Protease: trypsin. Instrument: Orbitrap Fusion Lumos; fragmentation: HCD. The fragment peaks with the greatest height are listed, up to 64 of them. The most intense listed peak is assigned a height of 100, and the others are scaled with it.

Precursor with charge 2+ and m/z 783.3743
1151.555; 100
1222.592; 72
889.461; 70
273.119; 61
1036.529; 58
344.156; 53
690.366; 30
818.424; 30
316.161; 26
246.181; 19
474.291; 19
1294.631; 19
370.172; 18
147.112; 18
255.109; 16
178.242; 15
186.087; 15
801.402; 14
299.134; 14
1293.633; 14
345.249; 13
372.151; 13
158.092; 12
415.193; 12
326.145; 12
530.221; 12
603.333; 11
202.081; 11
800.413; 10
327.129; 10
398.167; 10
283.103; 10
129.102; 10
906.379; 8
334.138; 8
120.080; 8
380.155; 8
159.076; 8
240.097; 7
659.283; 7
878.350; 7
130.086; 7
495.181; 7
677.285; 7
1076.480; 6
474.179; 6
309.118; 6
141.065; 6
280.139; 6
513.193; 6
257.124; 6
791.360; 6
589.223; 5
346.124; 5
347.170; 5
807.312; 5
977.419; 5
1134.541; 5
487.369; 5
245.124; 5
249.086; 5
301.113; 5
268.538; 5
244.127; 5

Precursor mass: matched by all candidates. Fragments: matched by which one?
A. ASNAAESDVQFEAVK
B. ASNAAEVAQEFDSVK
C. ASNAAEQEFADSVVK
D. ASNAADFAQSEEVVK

Chosen: D (ASNAADFAQSEEVVK). Matched b and y ions: 9 for A, 9 for B, 10 for C and 18 for D.

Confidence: confident
Fragment ions: 147.112 y(1) | 246.181 y(2) | 345.249 y(3) | 474.291 y(4) | 603.333 y(5) | 690.366 y(6) | 818.424 y(7) | 889.461 y(8) | 1036.529 y(9) | 1151.555 y(10) | 1222.592 y(11) | 1293.633 y(12) | 159.076 b(2) | 273.119 b(3) | 344.156 b(4) | 415.193 b(5) | 530.221 b(6) | 677.285 b(7) | 129.102 y(1)-18 | 130.086 y(1)-17 | 800.413 y(7)-18 | 801.402 y(7)-17 | 141.065 b(2)-18 | 255.109 b(3)-18 | 326.145 b(4)-18 | 327.129 b(4)-17 | 398.167 b(5)-17 | 513.193 b(6)-17 | 659.283 b(7)-18 | 245.124 a(3) | 316.161 a(4) | 158.092 internal NA-28 | 186.087 internal NA | 202.081 internal SN | 257.124 internal NAA | 334.138 internal ADF | 346.124 internal SEE | 347.170 internal FAQ | 372.151 internal NAAD | 474.179 internal QSEE | 120.080 Imm-F | 1294.631 y(12) M+1